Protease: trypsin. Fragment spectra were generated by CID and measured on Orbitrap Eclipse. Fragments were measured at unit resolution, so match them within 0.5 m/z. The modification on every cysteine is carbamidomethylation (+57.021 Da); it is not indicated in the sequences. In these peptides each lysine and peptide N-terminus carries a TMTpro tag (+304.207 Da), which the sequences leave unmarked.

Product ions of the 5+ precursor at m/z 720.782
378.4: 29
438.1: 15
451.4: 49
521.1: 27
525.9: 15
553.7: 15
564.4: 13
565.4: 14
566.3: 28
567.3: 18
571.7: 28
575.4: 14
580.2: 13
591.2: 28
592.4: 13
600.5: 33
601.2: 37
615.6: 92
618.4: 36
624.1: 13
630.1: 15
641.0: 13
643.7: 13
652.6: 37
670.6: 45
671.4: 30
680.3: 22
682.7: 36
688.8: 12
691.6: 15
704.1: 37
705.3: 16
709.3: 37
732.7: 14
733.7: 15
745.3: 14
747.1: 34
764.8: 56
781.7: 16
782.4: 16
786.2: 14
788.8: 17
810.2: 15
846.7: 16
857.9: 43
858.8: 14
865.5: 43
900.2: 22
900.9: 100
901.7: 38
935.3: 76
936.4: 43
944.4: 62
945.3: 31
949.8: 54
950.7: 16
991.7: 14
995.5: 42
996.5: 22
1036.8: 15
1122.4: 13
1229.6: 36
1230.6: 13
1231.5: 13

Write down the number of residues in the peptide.
28 residues.

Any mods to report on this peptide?
No, there is none to report.

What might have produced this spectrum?
VLTHFFEREPPAASWAVQPHYQLPTAFR
ID confidence: firm, 99%

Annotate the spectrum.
{"378.4": "b4^2", "591.2": "y5", "592.4": "y5 13C", "601.2": "y15^3", "615.6": "y10^2", "618.4": "b3", "704.1": "y6", "705.3": "y6 13C", "857.9": "y14^2", "900.9": "y15^2", "944.4": "b14^2", "995.5": "y8", "996.5": "y8 13C", "1122.4": "b17^2", "1229.6": "y10", "1230.6": "y10 13C"}